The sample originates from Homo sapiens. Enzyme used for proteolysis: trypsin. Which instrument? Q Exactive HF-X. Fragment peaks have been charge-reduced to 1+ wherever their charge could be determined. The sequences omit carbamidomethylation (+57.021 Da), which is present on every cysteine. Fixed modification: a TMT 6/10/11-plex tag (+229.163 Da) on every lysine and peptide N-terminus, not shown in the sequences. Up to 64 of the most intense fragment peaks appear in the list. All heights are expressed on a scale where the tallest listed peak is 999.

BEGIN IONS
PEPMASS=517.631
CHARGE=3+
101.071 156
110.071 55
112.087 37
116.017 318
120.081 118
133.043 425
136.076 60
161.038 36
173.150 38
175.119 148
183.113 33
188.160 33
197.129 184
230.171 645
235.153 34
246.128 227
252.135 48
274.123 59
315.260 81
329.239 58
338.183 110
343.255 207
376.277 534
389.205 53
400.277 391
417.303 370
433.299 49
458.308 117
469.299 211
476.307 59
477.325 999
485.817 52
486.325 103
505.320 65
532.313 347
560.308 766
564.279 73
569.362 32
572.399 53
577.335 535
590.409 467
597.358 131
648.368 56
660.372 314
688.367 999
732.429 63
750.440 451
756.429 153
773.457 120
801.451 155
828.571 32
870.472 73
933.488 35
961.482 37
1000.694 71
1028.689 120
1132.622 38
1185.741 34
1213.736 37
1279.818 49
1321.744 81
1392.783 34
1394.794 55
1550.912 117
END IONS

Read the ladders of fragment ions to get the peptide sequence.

Precursor m/z 517.631, charge 3+, neutral mass 1549.871 Da.

Beginning at water plus a proton (19.018), read the y ions from the C-terminus:
y1 376.277: +357.259 = K(+229.16)
y2 477.325: +101.048 = T
y3 590.409: +113.084 = L/I
y4 750.440: +160.031 = C(+57.02)
Last y ion to whole peptide (MH+): 800.44 = residues left unassigned

b series, N-terminal residue first, counted from a proton (1.007):
b1 343.255: +342.248 = L/I with the terminal +229.16
b2 400.277: +57.022 = G
b3 560.308: +160.031 = C(+57.02)
b4 688.367: +128.059 = Q
b5 801.451: +113.084 = L/I
b6 961.482: +160.031 = C(+57.02)
How far from the last b ion to MH+ minus water? 571.39 = residues left unassigned

Result: LGCQICLTK, 1549.873 Da (calculated). Note that the steps do not separate L from I.

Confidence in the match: very high
Assigned peaks:
- 101.071: imm(Q)
- 133.043: imm(C(cam))
- 230.171: cleaved tag
- 246.128: internal IC-CO
- 274.123: internal IC
- 315.260: a1
- 343.255: b1
- 376.277: y1
- 400.277: b2
- 477.325: y2
- 532.313: a3
- 560.308: b3
- 572.399: y3-H2O
- 590.409: y3
- 660.372: a4
- 688.367: b4
- 732.429: y4-H2O
- 750.440: y4
- 773.457: a5
- 801.451: b5
- 933.488: a6
- 961.482: b6